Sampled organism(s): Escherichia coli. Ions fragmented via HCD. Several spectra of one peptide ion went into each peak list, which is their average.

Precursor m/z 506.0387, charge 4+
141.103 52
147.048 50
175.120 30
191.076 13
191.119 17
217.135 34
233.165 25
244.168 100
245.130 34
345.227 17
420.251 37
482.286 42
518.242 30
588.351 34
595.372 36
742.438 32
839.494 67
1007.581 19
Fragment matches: 175.120 -> y1 | 217.135 -> int. PF-CO | 245.130 -> int. PF | 345.227 -> y3 | 420.251 -> y7++ | 482.286 -> y4 | 595.372 -> y5 | 742.438 -> y6 | 839.494 -> y7 | 1007.581 -> y9
Ranked matches:
#1 LVDNGAIAFIPAPFLHAVR: 0.90
Modifications: none
Elemental formula: C96H149N25O23
Protein: Exoribonuclease 2 (rnb, P30850)
Residues: 580-598
Taxon: Escherichia coli